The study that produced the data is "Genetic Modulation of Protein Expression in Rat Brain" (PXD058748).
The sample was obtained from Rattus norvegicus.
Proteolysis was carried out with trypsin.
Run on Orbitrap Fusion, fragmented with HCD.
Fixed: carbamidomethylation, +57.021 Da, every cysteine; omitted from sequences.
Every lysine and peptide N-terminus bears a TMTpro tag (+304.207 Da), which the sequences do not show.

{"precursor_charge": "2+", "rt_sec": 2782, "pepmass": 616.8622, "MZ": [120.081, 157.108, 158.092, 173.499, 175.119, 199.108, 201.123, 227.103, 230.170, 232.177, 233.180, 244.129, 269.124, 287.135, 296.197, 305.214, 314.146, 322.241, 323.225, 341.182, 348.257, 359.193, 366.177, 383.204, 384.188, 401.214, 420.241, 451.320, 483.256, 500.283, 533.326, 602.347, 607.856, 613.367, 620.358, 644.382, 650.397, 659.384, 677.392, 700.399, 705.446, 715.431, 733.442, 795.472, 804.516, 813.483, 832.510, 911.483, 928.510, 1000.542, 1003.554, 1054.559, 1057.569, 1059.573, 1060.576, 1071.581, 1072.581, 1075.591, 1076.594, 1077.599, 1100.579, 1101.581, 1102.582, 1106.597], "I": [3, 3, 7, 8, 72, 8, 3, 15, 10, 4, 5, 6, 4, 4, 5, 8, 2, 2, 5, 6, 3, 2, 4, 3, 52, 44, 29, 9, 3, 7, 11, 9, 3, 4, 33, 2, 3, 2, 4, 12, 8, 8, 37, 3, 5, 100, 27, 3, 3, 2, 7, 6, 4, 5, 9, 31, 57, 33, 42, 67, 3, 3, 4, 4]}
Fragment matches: y1-H2O (157.108); y1-NH3 (158.092); y1 (175.119); int. PE-CO (199.108); int. LS (201.123); int. PE (227.103); y2-NH3 (287.135); whole tag (305.214); y3-H2O (383.204); y3-NH3 (384.188); y3 (401.214); b1 (420.241); y4-NH3 (483.256); y4 (500.283); b2 (533.326); b3-H2O (602.347); parent-H2O^2 (607.856); y5 (613.367); b3 (620.358); y6 (700.399); a4 (705.446); b4-H2O (715.431); b4 (733.442); y7-H2O (795.472); a5 (804.516); y7 (813.483); b5 (832.510)
Sequence: DLSLVPER (confidence 0.99)
Modified residues: only the fixed ones; Calculated monoisotopic mass: 1231.7097 Da; Mass error: +0.1 ppm; Intensity explained: 58%; Bonds covered: 6 of 7; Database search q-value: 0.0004; Observed mass: 1231.710 Da; Stretches of unproven order: P6-E7